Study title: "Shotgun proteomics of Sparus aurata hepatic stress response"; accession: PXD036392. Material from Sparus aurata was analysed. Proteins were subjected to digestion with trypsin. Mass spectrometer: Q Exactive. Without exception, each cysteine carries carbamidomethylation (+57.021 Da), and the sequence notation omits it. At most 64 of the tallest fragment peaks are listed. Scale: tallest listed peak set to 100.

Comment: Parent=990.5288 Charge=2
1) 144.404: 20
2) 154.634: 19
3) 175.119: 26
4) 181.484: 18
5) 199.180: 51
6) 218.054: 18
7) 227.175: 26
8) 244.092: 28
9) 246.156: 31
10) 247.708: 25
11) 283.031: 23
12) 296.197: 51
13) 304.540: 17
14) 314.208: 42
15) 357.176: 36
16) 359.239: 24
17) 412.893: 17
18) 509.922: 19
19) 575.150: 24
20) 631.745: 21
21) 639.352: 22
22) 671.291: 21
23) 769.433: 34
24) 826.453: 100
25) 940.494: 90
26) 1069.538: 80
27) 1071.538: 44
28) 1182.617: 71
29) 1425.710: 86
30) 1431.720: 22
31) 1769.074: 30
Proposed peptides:
  ILSLQDQLENGPNAQLAR - 99%
Mods: none; Calculated monoisotopic mass: 1979.0436 Da; Error: -0.3 ppm; From protein: Ribosome binding protein 1a (RRBP1, A0A671YV38); Neutral mass: 1979.043 Da; Residues whose order the peaks leave open: L4-Q5, D6-Q7, P12-Q15
Peak annotations: y1 175.119, a2 199.180, b2 227.175, internal-QD 244.092, y2 246.156, b3-H2O 296.197, b3 314.208, internal-LQD 357.176, y3 359.239, y7 769.433, y8 826.453, y9 940.494, y10 1069.538, y11 1182.617, y13 1425.710